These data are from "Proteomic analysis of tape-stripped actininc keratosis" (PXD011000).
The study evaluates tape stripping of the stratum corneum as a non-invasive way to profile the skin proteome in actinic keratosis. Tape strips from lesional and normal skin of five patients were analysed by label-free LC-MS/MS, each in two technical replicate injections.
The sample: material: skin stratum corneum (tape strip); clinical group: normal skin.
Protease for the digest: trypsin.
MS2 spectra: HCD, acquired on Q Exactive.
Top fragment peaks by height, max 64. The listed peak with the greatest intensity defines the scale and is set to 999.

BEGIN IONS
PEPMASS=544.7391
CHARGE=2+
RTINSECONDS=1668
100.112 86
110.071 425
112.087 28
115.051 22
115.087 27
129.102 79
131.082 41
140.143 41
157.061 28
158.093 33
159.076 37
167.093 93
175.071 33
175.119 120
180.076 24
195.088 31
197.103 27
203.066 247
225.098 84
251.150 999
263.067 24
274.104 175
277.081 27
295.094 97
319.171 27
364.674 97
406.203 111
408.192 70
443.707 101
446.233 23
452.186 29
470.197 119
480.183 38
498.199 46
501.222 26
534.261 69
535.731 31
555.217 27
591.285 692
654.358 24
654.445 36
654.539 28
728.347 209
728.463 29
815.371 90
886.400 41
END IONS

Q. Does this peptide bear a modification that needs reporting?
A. Modifications to report: none.

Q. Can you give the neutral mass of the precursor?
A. (m/z − 1.00728) × 2 = 1087.464 Da.

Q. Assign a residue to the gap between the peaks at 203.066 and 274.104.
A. Delta = 71.038; match: alanine (A) (residue mass 71.037).

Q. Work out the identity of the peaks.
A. 175.119 [y1+]; 319.171 [y3+]; 406.203 [y4+]; 534.261 [y5+]; 591.285 [y6+]; 728.347 [y7+]; 364.674 [y7++]; 815.371 [y8+]; 408.192 [y8++]; 886.400 [y9+]; 443.707 [y9++]; 501.222 [y10++]; 203.066 [b2+]; 274.104 [b3+]; 498.199 [b5+]; 555.217 [b6+]; 158.093 [y1-NH3+]; 480.183 [b5-H2O+]; 175.071 [a2+]; 470.197 [a5+]; 535.731 [p-H2O++]; 131.082 [internal-AS-CO]; 159.076 [internal-AS]; 167.093 [internal-HG-CO]; 195.088 [internal-HG]; 197.103 [internal-SH-CO]; 225.098 [internal-SH]; 110.071 [immonium H]; 112.087 [immonium R-NH3]

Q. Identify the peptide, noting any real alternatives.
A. SDASHGQSGSR
Certainty: 0.99
Could also be: nothing close

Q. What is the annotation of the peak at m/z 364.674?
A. m/z: 364.674 | Ion: y7++ | Description: the last 7 residues (HGQSGSR), charge 2+

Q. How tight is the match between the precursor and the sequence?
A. The calculated m/z equals 544.7394; accordingly, the error equals -0.6 ppm.

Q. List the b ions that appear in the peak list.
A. b2, b3, b5 and b6.